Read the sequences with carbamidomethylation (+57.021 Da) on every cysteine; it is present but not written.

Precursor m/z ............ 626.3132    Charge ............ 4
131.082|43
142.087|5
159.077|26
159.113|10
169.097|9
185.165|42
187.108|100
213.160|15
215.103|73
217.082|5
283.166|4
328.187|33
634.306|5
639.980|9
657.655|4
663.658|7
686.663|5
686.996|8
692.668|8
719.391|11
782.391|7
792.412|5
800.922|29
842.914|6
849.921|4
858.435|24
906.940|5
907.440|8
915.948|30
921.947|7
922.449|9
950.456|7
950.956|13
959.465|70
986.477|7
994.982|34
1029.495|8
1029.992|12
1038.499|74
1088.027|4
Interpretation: DVLVSASDDYSLRLWGPRTHQS
Confidence: 90%
Mods: none
Mass error: -2.5 ppm
Share of listed intensity explained: 91%
Bonds covered: 10 of 21
Protein's organism: Trichoplusia ni
Neutral mass: 2501.224 Da
Residues whose order the peaks leave open: D1-V2, S11-W15, G16-S22
Peak annotations:
131.082|43 "internal SA-CO"
142.087|5 "?"
159.077|26 "internal SA"
159.113|10 "?"
169.097|9 "?"
185.165|42 "internal VL-CO"
187.108|100 "a2+"
213.160|15 "internal VL"
215.103|73 "b2+"
217.082|5 "y2-NH3+"
283.166|4 "?"
328.187|33 "b3+"
634.306|5 "?"
639.980|9 "y16+++"
657.655|4 "?"
663.658|7 "y17+++"
686.663|5 "?"
686.996|8 "?"
692.668|8 "y18+++"
719.391|11 "y12++"
782.391|7 "y7+"
792.412|5 "y13-NH3++"
800.922|29 "y13++"
842.914|6 "?"
849.921|4 "y14-NH3++"
858.435|24 "y14++"
906.940|5 "y15-H2O++"
907.440|8 "y15-NH3++"
915.948|30 "y15++"
921.947|7 "?"
922.449|9 "?"
950.456|7 "y8-H2O+"
950.956|13 "y16-NH3++"
959.465|70 "y16++"
986.477|7 "y17-NH3++"
994.982|34 "y17++"
1029.495|8 "y18-H2O++"
1029.992|12 "y18-NH3++"
1038.499|74 "y18++"
1088.027|4 "y19++"

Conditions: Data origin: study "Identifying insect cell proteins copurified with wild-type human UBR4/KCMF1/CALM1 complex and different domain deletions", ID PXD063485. Sample origin: Trichoplusia ni. Experimental condition: strain: High Five cells; material: purified recombinant human UBR4/KCMF1/CALM1 complex with copurified insect proteins; extract: HisTrap affinity and size-exclusion purification. The proteins had been digested by Asp-N. Instrument and fragmentation method: Orbitrap Exploris 480, HCD.